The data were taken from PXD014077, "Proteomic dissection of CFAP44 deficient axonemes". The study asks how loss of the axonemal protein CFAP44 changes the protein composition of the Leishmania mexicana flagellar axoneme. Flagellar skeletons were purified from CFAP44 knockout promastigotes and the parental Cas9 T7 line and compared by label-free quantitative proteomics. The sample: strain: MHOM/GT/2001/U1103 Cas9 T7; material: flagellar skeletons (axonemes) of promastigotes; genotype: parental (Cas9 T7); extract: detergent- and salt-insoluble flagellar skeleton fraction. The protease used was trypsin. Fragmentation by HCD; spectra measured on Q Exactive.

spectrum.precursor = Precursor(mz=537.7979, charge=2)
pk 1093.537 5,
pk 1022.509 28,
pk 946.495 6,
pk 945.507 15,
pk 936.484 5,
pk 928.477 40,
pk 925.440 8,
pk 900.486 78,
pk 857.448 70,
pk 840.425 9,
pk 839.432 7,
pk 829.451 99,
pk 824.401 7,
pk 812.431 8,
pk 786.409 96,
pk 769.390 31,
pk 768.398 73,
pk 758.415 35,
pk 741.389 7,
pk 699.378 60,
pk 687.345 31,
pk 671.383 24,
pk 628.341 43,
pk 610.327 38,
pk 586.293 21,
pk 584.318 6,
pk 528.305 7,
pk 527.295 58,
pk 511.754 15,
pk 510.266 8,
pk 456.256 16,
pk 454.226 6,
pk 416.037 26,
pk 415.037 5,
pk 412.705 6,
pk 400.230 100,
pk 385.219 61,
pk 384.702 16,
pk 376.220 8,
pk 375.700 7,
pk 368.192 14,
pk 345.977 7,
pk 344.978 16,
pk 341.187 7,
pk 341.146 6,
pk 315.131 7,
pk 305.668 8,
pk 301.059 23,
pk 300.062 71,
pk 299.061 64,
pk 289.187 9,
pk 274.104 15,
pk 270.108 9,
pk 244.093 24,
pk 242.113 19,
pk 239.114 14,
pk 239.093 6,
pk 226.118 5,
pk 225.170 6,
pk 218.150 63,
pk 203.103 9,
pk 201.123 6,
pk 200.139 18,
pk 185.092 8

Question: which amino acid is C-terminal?
Lysine, K.

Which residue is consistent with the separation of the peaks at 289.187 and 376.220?
They sit 87.033 apart, and that matches serine (S) (residue mass 87.032).

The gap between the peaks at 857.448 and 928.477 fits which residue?
Gap: 71.029 | Match: alanine (A) | Residue mass: 71.037

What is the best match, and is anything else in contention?
RIDAATASAAK, probability 99%

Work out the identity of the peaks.
200.139,y2-18
201.123,y2-17
218.150,y2
289.187,y3
305.668,b6-18^2+
341.187,b7-18^2+
368.192,b3-17
376.220,y4
384.702,b8-18^2+
385.219,b3
456.256,b4
510.266,b5-17
527.295,b5
610.327,b6-18
628.341,b6
671.383,a7
699.378,b7
758.415,a8
768.398,b8-18
769.390,b8-17
786.409,b8
829.451,a9
839.432,b9-18
840.425,b9-17
857.448,b9
900.486,y10-18
928.477,b10

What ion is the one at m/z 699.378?
mz=699.378; ion=b7; description=the first 7 residues (RIDAATA), charge 1+

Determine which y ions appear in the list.
y2, y3 and y4.

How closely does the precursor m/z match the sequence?
m/z calculated: 537.7987. Resulting error: -1.6 ppm.

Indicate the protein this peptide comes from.
Elongation of fatty acids protein (LMXM_31_1160, E9B2P1), residues 310 to 320.